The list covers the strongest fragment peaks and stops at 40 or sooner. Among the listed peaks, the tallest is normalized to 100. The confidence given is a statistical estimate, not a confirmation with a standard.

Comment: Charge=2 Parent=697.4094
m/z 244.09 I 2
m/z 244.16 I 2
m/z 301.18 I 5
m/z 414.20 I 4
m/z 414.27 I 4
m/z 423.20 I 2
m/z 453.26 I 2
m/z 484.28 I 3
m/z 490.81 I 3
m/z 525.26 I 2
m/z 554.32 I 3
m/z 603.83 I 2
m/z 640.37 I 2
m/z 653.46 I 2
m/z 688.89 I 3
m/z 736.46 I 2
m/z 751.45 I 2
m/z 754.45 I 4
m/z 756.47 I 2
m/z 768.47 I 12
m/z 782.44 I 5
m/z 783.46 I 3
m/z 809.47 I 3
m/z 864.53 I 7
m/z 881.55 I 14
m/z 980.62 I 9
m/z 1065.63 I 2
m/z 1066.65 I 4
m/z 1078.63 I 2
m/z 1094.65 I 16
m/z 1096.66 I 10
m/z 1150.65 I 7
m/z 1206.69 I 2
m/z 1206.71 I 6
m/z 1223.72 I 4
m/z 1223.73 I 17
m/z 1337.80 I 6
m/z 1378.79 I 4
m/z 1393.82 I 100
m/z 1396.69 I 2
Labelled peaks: 244.16 = y2 | 301.18 = y3 | 414.27 = y4 | 768.47 = y7 | 881.55 = y8 | 980.62 = y9 | 490.81 = y9^2 | 1223.72 = y11 | 414.20 = b4 | 782.44 = b7 | 1150.65 = b11 | 751.45 = y7-17 | 864.53 = y8-17 | 1078.63 = y10-17 | 1206.69 = y11-17 | 603.83 = y11-17^2 | 754.45 = a7 | 688.89 = precursor-17^2 | 1393.82 = precursor | 484.28 = int. DVLR
Sequence: GLQDVLRPTLGPK
Certainty: 99%
Mods: none; Molecular formula: C62H108N18O18; Calculated monoisotopic mass: 1392.8089 Da; Mass error: -3.3 ppm; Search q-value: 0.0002; Species: Mus musculus

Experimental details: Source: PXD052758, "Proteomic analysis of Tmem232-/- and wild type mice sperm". Origin (species): Mus musculus. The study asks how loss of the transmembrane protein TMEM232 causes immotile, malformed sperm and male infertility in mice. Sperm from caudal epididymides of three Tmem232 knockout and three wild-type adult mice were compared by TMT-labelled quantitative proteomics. Experimental condition: material: sperm from caudal epididymis; time: 8 weeks old; multiplexed genotypes: Tmem232 knockout and wild type. Protein cleavage by trypsin. What were the spectra measured on? timsTOF Pro. The peak lists were processed by MaxQuant, which moves fragments of known charge to their 1+ m/z.